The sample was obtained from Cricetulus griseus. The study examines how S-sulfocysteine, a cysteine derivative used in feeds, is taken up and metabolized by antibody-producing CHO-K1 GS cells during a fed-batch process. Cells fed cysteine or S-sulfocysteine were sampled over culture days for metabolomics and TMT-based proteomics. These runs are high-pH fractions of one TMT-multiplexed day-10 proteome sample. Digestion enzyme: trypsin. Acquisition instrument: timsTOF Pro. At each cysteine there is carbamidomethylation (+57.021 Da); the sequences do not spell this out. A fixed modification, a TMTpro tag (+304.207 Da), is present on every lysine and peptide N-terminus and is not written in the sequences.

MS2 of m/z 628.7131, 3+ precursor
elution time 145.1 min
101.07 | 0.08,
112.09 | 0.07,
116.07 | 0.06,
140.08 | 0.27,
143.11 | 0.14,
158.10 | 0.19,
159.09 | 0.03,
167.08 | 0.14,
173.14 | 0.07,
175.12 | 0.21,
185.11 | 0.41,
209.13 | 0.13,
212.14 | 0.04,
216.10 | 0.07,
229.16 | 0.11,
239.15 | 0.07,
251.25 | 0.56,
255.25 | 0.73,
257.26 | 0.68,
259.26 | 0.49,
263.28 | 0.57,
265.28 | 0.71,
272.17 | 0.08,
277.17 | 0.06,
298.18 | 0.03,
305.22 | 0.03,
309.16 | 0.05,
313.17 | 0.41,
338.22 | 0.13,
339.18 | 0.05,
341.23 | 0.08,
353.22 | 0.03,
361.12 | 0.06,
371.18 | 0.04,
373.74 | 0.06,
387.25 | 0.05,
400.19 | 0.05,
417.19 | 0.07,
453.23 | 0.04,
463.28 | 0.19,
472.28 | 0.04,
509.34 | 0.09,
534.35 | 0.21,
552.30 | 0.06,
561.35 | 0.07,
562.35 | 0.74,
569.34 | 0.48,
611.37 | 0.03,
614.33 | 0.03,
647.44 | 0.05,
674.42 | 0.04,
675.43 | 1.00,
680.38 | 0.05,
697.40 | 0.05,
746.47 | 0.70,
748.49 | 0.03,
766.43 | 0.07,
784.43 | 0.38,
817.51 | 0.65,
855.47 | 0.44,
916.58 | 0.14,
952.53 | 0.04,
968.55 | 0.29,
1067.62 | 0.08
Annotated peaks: 175.12: y1+ +R, 272.17: y2+ +P, 472.28: y4+ +SI, 569.34: y5+ +P, 697.40: y6+ +Q, 784.43: y7+ +S, 855.47: y8+ +A, 968.55: y9+ +L, 1067.62: y10+ +V, 463.28: b2+ +TG, 562.35: b3+ +V, 675.43: b4+ +L, 746.47: b5+ +A, 817.51: b6+ +A, 916.58: b7+ +V, 680.38: y6-NH3+, 534.35: a3+, 647.44: a4+, 216.10: SQ internal, 298.18: PSI internal, 101.07: immonium Q, 112.09: immonium R-NH3, 305.22: tag ion
Rank 1: TGVLAAVLASQPSIPR (firm, 99%)
Molecular formula: C78[13C]7H147N21[15N]2O24; Mass error: +0.5 ppm; Share of listed intensity explained: 46%; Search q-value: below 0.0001; Observed mass: 1883.117 Da